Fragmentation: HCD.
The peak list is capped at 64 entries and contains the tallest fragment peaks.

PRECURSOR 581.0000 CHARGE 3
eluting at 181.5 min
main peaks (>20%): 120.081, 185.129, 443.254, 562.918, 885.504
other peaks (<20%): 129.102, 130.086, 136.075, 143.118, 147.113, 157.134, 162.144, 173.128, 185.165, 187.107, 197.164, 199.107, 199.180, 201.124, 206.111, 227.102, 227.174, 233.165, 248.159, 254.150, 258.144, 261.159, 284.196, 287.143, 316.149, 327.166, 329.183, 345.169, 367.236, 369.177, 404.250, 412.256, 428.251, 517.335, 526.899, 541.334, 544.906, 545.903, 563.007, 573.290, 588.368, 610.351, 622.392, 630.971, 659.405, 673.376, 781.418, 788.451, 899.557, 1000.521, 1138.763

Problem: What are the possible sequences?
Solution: ALVSGISLDPEAAIGVTK [fairly high]

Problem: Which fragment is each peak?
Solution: 147.113: y1; 248.159: y2; 404.250: y4; 517.335: y5; 588.368: y6; 659.405: y7; 788.451: y8; 885.504: y9; 443.254: y9++; 1000.521: y10; 185.129: b2; 284.196: b3; 428.251: b5; 541.334: b6; 129.102: y1-H2O; 130.086: y1-NH3; 610.351: b7-H2O; 157.134: a2; 258.144: int(SGI); 316.149: int(SLD); 369.177: int(PEAA)

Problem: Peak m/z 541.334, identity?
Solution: m/z 541.334 is assigned as b6, that is, the first 6 residues (ALVSGI), charge 1+.

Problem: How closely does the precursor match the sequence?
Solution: Taking 580.9962 as the calculated m/z, the error equals +6.5 ppm.

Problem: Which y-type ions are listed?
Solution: y1, y2, y4, y5, y6, y7, y8, y9 and y10.

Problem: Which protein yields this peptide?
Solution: Syntaxin-16 (STX16, O14662), residues 55 to 72.